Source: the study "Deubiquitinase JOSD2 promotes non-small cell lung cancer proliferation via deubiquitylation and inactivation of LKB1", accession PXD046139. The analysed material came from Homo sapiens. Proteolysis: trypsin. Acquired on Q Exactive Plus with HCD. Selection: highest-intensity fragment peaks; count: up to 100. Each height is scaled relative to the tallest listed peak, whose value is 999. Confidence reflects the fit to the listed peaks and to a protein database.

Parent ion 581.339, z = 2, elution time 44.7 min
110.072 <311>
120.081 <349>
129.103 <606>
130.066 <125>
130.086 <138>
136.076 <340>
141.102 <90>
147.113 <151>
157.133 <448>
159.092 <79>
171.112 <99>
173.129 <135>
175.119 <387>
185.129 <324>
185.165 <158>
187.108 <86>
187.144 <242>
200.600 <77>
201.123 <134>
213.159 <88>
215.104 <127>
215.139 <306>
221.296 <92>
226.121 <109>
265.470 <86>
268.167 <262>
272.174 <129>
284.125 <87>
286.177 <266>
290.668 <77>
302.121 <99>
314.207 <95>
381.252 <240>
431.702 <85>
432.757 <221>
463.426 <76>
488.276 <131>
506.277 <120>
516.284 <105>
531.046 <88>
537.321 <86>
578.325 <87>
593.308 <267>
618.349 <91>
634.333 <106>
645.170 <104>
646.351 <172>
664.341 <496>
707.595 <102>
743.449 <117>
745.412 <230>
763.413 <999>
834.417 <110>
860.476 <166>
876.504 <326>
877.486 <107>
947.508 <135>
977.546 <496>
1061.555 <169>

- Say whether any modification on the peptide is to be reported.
  No modifications to list.

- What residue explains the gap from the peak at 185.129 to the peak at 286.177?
  The gap comes to 101.048. The residue that fits is threonine (T), residue mass 101.048.

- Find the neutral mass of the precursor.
  1160.663 Da, which is the difference m/z − 1.00728 multiplied by 2.

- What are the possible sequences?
  AITIVASMTVR
Estimated confidence: near certain, 99%

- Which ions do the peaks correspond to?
  175.119 is y1, 506.277 is y4, 593.308 is y5, 664.341 is y6, 763.413 is y7, 876.504 is y8, 977.546 is y9, 185.129 is b2, 286.177 is b3, 745.412 is y7-H2O, 268.167 is b3-H2O, 381.252 is b4-H2O, 157.133 is a2, 171.112 is internal VA, 173.129 is internal TV-CO, 185.165 is internal IV-CO, 187.144 is internal IT-CO, 201.123 is internal TV, 213.159 is internal IV, 215.139 is internal IT, 314.207 is internal TIV

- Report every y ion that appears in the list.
  y1, y4, y5, y6, y7, y8 and y9.

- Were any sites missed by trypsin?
  It has none.

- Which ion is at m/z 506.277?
  The ion observed at m/z 506.277 is y4. It represents the last 4 residues (MTVR), charge 1+.